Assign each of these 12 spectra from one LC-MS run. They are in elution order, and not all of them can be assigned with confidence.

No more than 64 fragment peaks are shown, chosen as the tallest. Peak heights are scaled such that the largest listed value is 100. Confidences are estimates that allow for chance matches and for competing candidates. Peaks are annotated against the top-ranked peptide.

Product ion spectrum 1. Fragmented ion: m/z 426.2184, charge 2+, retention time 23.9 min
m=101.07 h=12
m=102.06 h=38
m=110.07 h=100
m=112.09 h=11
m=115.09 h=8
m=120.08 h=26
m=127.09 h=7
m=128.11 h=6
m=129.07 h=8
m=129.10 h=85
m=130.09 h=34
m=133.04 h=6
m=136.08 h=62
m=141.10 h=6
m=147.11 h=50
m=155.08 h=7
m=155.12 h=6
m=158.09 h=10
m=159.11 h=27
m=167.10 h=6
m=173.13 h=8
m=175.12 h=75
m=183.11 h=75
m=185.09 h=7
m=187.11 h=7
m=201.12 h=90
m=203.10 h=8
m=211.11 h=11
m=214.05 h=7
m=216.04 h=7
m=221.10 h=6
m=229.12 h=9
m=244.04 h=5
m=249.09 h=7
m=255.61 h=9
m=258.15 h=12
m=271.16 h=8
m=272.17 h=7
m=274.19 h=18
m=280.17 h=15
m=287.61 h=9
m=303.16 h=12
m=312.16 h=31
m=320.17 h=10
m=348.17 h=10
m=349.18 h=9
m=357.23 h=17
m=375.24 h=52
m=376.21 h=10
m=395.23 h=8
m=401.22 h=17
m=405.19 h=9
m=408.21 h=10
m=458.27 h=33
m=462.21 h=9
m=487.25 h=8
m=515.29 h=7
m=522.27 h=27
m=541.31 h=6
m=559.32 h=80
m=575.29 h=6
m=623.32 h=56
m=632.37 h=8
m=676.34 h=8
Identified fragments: 175.12 -> y1, 274.19 -> y2, 375.24 -> y3, 522.27 -> y4, 623.32 -> y5, 312.16 -> y5 2+, 229.12 -> b2, 158.09 -> y1-NH3, 357.23 -> y3-H2O, 458.27 -> y4-CH4SO, 559.32 -> y5-CH4SO, 280.17 -> y5-CH4SO 2+, 303.16 -> y5-H2O 2+, 211.11 -> b2-H2O, 102.06 -> a1, 201.12 -> a2, 112.09 -> immonium R-NH3
First choice: EVTM(ox)TVR
Reliability: fairly confident, 85%
Alternative assignments: nothing close
Mods: oxidation on M4 | Theoretical neutral mass: 850.4219 Da

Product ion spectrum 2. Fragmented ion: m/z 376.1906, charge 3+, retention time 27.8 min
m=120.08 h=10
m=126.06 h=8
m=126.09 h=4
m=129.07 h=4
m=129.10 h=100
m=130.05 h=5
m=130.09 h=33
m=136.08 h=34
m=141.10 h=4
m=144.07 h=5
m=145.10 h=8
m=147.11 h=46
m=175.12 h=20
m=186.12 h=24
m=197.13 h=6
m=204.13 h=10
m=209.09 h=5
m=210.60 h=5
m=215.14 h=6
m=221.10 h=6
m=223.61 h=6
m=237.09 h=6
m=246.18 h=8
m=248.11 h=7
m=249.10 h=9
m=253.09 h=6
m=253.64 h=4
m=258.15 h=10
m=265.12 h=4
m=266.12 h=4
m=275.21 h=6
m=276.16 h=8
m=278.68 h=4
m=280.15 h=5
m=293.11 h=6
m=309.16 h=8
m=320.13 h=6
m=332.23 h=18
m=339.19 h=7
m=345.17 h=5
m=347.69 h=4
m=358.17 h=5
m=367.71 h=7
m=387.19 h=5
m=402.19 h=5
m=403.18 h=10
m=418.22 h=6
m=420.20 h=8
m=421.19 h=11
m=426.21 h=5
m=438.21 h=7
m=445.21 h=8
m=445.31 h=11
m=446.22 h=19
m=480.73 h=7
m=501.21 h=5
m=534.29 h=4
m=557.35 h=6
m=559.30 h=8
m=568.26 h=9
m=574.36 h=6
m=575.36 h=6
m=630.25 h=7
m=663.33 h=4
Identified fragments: no ion series assigned
First choice: unassigned

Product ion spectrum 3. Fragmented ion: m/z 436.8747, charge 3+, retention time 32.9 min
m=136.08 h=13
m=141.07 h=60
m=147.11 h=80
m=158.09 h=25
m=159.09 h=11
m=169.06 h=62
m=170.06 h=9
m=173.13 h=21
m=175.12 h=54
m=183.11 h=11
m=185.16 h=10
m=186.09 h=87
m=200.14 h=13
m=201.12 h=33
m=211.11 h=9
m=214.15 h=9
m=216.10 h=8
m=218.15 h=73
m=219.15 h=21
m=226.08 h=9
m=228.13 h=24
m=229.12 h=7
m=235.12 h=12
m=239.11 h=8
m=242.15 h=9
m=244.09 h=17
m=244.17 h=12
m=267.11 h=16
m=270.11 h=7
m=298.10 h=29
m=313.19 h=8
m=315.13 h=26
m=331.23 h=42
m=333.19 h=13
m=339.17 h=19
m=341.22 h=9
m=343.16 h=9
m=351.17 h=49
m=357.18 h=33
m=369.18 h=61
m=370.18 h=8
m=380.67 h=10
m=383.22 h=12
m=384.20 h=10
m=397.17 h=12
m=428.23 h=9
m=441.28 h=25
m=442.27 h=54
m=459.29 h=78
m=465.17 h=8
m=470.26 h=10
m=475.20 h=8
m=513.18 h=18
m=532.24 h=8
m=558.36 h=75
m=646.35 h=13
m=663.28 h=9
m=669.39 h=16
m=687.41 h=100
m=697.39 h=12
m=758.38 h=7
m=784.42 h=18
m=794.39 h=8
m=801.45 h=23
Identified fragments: no ion series assigned
First choice: none found
Part of the spectrum fits: ANEVQIAK (2+, m/z 436.75): 147.11 -> y1, 186.09 -> b2, 218.15 -> y2, 315.13 -> b3, 331.23 -> y3, 459.29 -> y4, 558.36 -> y5, 687.41 -> y6, 801.45 -> y7

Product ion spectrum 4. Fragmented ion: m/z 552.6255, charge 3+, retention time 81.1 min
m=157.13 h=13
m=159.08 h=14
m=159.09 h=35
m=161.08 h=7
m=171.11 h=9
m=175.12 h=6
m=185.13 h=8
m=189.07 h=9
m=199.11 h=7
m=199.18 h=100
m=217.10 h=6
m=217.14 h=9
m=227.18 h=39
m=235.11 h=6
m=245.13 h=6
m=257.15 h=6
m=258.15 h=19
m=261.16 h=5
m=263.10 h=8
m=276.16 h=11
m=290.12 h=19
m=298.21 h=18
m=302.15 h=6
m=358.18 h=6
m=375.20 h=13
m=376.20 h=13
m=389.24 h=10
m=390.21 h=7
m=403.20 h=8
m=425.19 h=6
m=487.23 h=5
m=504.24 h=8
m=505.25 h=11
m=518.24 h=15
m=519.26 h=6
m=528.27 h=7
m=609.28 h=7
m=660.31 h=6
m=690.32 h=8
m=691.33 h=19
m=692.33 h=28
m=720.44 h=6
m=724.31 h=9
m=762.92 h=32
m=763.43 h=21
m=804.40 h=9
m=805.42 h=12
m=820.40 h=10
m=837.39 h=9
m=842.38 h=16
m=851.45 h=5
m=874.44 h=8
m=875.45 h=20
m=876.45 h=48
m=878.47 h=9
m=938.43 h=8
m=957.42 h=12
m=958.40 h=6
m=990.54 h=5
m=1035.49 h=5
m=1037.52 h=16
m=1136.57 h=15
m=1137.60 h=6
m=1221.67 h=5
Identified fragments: 276.16 -> y2, 389.24 -> y3, 762.92 -> y13 2+, 189.07 -> b2, 258.15 -> y2-H2O, 161.08 -> a2, 159.09 -> immonium W
First choice: MGNSPRPELWVLEK
Reliability: tentative, 45%
Alternative assignments: nothing close

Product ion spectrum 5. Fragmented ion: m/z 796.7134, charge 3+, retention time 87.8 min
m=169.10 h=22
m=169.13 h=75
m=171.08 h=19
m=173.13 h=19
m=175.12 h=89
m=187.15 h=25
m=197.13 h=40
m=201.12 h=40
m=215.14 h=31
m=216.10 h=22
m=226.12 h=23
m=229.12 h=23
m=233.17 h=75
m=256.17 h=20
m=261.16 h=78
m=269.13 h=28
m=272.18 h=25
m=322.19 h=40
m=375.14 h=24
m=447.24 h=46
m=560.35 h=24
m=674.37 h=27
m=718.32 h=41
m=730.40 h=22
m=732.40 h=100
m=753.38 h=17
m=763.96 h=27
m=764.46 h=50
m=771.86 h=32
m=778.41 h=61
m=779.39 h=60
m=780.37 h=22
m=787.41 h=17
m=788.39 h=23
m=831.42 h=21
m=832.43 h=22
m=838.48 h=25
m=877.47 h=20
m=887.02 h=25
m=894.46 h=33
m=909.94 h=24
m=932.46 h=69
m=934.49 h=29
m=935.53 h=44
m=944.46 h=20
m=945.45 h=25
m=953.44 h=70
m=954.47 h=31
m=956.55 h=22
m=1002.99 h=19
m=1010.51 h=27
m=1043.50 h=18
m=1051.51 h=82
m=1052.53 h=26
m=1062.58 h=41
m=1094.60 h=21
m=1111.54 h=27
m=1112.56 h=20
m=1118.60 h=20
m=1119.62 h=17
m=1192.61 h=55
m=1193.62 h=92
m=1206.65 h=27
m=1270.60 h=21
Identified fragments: 261.16 -> y2, 447.24 -> y3, 674.37 -> y5, 1206.65 -> y10, 953.44 -> y17 2+, 1002.99 -> y18 2+, 1051.51 -> y19 2+, 269.13 -> b3-H2O
First choice: ASQPVSGSDSEHTNGLFNLWNK
Reliability: fairly confident, 90%
Alternative assignments: nothing close
Mods: none | Theoretical neutral mass: 2387.1142 Da

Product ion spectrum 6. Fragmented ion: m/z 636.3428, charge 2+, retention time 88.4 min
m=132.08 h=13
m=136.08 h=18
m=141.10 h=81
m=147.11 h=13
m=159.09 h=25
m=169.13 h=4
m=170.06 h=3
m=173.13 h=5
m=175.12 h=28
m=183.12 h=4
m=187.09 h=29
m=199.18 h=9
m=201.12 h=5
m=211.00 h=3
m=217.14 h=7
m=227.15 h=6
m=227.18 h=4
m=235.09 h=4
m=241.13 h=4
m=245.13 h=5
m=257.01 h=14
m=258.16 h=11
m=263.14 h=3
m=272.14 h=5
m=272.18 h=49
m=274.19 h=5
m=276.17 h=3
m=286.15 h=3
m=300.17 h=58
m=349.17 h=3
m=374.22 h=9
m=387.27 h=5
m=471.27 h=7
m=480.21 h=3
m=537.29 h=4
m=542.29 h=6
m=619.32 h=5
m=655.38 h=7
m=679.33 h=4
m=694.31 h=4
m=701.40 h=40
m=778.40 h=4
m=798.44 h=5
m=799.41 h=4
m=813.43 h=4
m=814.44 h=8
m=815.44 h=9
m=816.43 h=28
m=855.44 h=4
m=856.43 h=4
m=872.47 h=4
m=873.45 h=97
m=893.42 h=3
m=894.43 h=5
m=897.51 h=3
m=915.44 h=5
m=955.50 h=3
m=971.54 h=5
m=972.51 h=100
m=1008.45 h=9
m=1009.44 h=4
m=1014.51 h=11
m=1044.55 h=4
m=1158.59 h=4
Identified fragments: 175.12 -> y1, 274.19 -> y2, 387.27 -> y3, 701.40 -> y6, 972.51 -> y9, 300.17 -> b2, 272.18 -> a2, 159.09 -> immonium W
First choice: WLAEANEALVR
Reliability: leaning, 65%
Alternative assignments: nothing close

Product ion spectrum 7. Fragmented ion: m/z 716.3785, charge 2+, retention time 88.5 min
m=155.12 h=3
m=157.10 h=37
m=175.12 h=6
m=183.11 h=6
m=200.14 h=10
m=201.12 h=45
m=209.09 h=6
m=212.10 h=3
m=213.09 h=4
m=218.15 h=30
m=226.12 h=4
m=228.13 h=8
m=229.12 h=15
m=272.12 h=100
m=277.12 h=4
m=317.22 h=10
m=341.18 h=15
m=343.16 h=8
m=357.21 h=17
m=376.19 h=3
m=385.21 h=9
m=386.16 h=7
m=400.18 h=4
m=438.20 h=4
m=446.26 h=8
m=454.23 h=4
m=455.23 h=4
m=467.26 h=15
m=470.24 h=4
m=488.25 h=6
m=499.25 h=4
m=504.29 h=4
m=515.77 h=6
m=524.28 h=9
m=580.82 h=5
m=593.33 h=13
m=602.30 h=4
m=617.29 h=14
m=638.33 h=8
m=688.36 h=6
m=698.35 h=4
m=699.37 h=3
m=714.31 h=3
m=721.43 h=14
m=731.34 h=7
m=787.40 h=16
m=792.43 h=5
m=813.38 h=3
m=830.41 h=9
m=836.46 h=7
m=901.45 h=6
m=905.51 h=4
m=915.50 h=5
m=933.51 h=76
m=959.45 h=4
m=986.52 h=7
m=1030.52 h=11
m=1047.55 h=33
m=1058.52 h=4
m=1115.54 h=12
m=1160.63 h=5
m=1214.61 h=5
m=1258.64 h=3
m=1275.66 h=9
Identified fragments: no ion series assigned
First choice: unassigned

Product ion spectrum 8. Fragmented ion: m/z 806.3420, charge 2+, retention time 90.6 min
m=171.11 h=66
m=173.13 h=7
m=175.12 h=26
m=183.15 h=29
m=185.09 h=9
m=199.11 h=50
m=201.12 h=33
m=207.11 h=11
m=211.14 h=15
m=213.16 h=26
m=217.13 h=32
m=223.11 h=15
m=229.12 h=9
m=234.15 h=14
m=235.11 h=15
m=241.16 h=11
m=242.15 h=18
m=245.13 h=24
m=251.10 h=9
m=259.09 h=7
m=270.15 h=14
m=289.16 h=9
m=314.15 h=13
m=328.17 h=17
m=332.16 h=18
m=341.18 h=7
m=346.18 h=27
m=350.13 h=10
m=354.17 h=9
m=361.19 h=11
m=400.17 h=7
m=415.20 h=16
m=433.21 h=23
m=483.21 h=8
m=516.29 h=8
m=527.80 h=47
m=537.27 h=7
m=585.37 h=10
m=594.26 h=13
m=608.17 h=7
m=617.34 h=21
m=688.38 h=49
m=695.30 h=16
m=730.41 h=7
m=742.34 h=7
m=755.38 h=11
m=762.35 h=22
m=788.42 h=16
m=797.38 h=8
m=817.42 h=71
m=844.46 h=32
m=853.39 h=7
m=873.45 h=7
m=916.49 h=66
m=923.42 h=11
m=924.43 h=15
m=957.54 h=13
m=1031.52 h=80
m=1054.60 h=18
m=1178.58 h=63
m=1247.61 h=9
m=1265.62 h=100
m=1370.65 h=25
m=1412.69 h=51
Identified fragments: no ion series assigned
First choice: not identified
Part of the spectrum fits: TPFSFDVEATNINR (2+, m/z 805.90): 175.12 -> y1, 199.11 -> b2, 289.16 -> y2, 346.18 -> b3, 433.21 -> b4, 516.29 -> y4, 617.34 -> y5, 688.38 -> y6, 695.30 -> b6, 817.42 -> y7, 916.49 -> y8, 1031.52 -> y9, 1178.58 -> y10, 1265.62 -> y11, 1412.69 -> y12

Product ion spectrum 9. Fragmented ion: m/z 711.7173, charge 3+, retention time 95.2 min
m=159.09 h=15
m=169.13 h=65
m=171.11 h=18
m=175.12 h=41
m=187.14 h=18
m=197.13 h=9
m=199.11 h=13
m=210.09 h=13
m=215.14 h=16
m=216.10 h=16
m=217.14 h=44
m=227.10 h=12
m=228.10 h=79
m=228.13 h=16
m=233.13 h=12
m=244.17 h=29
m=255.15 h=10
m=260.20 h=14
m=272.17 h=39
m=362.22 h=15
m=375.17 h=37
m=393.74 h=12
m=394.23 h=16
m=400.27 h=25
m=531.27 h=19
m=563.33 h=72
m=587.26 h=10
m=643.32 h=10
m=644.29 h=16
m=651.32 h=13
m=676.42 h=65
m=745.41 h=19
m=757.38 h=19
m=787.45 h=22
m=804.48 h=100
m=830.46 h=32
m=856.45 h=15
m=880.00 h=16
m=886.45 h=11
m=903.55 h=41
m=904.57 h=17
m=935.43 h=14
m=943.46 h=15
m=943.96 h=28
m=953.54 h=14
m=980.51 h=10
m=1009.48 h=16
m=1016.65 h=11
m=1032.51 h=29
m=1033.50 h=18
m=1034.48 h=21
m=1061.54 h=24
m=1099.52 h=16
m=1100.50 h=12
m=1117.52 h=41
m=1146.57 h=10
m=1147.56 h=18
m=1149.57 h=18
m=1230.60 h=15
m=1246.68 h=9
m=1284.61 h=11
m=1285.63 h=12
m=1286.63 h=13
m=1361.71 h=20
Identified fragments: no ion series assigned
First choice: none found

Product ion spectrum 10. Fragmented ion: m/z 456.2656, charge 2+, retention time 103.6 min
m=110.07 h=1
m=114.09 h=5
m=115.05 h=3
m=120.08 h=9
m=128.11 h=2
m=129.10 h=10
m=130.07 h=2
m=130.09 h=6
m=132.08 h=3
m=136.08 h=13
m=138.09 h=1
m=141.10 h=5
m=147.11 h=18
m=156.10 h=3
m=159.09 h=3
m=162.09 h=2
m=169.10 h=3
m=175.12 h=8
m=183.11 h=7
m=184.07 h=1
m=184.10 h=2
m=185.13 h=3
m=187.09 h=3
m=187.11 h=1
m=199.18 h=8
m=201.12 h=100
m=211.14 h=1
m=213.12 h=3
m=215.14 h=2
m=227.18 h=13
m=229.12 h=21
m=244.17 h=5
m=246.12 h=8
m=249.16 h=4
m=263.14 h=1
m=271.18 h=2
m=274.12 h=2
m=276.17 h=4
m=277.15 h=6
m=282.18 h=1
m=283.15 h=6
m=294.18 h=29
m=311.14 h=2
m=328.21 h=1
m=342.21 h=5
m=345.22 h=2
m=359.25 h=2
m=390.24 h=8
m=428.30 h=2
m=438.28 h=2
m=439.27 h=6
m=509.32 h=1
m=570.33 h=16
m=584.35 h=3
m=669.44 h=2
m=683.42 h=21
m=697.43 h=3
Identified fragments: 147.11 -> y1, 294.18 -> y2, 570.33 -> y4, 683.42 -> y5, 229.12 -> b2, 342.21 -> b3, 129.10 -> y1-H2O, 130.09 -> y1-NH3, 276.17 -> y2-H2O, 277.15 -> y2-NH3, 390.24 -> y6-NH3 2+, 201.12 -> a2, 199.18 -> internal LL-CO, 227.18 -> internal LL, 283.15 -> internal YF-CO, 311.14 -> internal YF, 120.08 -> immonium F, 136.08 -> immonium Y
First choice: DLLLYFK
Reliability: doubtful, 35%
Alternative assignments: nothing close

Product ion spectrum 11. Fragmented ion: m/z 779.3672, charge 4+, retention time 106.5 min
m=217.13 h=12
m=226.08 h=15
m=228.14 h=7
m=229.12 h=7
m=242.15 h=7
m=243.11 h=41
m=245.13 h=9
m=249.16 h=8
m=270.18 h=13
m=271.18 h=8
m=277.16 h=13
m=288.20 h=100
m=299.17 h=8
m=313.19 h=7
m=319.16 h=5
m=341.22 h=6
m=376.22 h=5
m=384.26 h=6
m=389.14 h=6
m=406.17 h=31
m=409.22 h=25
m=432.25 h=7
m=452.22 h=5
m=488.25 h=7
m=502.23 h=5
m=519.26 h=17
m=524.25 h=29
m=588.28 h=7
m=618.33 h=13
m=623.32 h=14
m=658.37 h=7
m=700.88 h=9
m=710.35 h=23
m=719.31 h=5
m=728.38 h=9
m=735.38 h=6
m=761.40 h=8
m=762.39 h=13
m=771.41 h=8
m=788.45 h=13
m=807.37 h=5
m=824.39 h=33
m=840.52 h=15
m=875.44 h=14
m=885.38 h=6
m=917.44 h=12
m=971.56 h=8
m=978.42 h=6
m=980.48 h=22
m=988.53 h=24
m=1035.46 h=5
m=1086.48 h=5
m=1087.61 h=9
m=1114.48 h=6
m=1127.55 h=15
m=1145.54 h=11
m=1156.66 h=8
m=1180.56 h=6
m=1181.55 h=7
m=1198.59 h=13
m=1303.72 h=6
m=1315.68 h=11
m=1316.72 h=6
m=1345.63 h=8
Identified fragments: no ion series assigned
First choice: unidentified

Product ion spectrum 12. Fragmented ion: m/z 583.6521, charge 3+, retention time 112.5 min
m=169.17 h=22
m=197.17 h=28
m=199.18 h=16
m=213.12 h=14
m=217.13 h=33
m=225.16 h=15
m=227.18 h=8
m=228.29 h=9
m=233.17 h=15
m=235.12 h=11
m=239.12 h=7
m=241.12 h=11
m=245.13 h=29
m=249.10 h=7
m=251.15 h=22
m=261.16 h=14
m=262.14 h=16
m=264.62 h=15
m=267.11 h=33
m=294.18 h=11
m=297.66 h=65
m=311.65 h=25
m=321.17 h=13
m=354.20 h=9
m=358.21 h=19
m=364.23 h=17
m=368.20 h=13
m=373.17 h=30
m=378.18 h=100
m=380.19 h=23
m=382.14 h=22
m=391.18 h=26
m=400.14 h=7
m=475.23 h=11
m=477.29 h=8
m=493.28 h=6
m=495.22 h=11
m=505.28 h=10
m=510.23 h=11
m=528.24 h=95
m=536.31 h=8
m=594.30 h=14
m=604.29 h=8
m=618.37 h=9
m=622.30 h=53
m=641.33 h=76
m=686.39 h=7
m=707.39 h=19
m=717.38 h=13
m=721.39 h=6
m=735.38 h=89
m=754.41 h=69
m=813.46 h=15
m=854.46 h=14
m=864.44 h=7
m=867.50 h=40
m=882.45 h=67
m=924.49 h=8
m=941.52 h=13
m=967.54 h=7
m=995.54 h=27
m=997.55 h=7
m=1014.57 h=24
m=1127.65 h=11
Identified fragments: 528.24 -> y4, 264.62 -> y4 2+, 641.33 -> y5, 321.17 -> y5 2+, 754.41 -> y6, 995.54 -> b8, 510.23 -> y4-H2O
First choice: NIVYRYVSLLSEHR
Reliability: doubtful, 30%
Alternative assignments: nothing close

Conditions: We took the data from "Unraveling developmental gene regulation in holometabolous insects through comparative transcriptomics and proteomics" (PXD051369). Source species: Bombyx mori. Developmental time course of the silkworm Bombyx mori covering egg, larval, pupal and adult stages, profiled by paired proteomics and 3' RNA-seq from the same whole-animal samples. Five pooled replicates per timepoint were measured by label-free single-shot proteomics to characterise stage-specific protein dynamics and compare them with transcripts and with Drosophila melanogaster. Cryo-milled whole animals lysed in LDS/DTT, short NuPAGE gel run, in-gel trypsin digestion, C18 StageTips; 50 cm C18 nanoLC, Orbitrap Exploris 480, positive mode, top-20 DDA; MaxQuant LFQ. Recorded for this sample: material: whole animal; time: pupa, day 3 post-pupation; stage: pupa. The peptides result from digestion with trypsin. Precursors were fragmented using HCD; instrument: Orbitrap Exploris 480.